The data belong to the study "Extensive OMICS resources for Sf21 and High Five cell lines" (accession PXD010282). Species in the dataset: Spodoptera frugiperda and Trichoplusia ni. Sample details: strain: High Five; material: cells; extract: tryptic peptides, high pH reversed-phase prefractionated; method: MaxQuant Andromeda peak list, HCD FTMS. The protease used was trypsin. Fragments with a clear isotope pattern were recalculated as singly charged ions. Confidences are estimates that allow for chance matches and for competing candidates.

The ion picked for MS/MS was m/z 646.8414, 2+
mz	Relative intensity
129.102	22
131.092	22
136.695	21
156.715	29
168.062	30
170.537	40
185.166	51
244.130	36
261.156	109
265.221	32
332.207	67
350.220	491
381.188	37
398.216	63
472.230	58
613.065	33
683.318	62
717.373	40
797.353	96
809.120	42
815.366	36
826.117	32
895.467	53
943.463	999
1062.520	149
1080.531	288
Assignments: 261.16 = y2+ +NK, 398.22 = y3+ +H, 717.37 = y6+ +TFA, 943.46 = y8+ +PE, 472.23 = y8++, 1080.53 = y9+ +H, 350.22 = b3+ +VLH, 895.47 = b8+, 129.10 = y1-H2O+, 244.13 = y2-NH3+, 381.19 = y3-NH3+, 1062.52 = y9-H2O+, 332.21 = b3-H2O+, 185.17 = a2+, 683.32 = int. PETFAH
Leading candidate: VLHPETFAHNK, probability 99%
Mods: none
Chemical formula: C59H89N17O16
Monoisotopic mass: 1291.6673 Da
Explained intensity: 86%
Bonds covered: 5 of 10
Precursor neutral mass: 1291.668 Da